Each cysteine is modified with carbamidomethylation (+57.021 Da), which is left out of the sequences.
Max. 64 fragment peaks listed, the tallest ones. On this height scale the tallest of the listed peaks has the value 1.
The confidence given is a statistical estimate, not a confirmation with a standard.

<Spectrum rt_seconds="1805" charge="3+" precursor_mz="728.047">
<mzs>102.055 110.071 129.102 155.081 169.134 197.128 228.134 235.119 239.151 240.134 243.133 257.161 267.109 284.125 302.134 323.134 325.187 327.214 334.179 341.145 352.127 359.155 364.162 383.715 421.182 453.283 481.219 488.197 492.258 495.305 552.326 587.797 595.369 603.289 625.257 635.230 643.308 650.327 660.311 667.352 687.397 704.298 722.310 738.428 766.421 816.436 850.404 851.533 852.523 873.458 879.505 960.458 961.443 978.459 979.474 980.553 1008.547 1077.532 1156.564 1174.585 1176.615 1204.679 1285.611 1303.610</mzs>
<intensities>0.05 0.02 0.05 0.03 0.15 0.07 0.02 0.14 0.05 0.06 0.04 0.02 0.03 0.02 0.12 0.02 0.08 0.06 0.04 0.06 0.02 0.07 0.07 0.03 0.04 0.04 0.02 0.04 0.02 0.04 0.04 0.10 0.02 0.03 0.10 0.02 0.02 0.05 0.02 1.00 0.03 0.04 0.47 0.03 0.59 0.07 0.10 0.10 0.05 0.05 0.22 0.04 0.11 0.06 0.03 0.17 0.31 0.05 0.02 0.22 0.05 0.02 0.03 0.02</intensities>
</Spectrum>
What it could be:
1. RGLPAGDVLEPVQKPHEGPGE | 0.99
Share of listed intensity explained: 89%
Backbone bonds with an ion: 15 of 20
Fragment annotation: 102.055 (immonium E) | 110.071 (immonium H) | 155.081 (int. GP) | 169.134 (int. PV-CO) | 197.128 (int. PV) | 228.134 (int. VQ) | 235.119 (int. PH) | 239.151 (b5-H2O 2+) | 243.133 (int. LE) | 257.161 (int. QK) | 267.109 (int. HE) | 284.125 (y3-H2O) | 302.134 (y3) | 325.187 (int. PVQ) | 327.214 (b3) | 334.179 (b7 2+) | 341.145 (y4-H2O) | 359.155 (y4) | 364.162 (int. PHE) | 383.715 (b8 2+) | 421.182 (int. PHEG) | 453.283 (int. PVQK) | 481.219 (y9-NH3 2+) | 488.197 (y5) | 492.258 (int. KPHE) | 495.305 (b5) | 552.326 (b6) | 587.797 (y11 2+) | 625.257 (y6) | 643.308 (y12-H2O 2+) | 650.327 (b7-NH3) | 667.352 (b7) | 687.397 (int. PVQKPH) | 704.298 (y7-H2O) | 722.310 (y7) | 738.428 (a8) | 766.421 (b8) | 850.404 (y8) | 879.505 (b9) | 960.458 (y9-H2O) | 961.443 (y9-NH3) | 978.459 (y9) | 980.553 (a10) | 1008.547 (b10) | 1077.532 (y10) | 1156.564 (y11-H2O) | 1174.585 (y11) | 1285.611 (y12-H2O)

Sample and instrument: Sample conditions: run type: standard. Fragmented by HCD. Source: synthetic peptides.